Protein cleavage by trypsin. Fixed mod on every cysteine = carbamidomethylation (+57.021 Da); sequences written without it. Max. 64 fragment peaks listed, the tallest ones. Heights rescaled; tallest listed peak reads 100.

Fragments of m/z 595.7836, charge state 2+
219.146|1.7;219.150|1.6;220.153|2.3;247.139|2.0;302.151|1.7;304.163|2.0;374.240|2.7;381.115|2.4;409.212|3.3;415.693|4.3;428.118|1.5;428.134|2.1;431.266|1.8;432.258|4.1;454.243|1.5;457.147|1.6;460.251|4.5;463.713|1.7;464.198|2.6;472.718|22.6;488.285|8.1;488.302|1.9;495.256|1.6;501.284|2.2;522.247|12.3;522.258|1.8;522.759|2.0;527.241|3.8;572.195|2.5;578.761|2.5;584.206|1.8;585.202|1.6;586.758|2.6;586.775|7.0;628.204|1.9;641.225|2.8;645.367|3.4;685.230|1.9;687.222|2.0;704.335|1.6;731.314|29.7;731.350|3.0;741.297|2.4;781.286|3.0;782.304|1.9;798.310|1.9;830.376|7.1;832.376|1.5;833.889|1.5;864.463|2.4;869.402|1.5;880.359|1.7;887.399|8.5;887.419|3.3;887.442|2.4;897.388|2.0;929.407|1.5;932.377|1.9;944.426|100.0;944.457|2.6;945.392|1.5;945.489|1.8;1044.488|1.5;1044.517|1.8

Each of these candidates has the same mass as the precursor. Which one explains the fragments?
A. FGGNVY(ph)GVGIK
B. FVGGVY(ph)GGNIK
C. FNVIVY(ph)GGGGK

Selected: B, FVGGVY(ph)GGNIK.

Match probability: 99%
Explained peaks: 944.426 is y9; 731.314 is y6; 472.718 is y9++; 522.247 is y10++; 887.399 is y8; 488.285 is y5; 830.376 is y7; 586.775 is precursor-H2O++; 460.251 is b5; 415.693 is y7++; 432.258 is a5; 374.240 is y3; 464.198 is y9-NH3++; 247.139 is b2; 304.163 is b3; 431.266 is y4; 219.150 is a2; 457.147 is int GGVY(ph)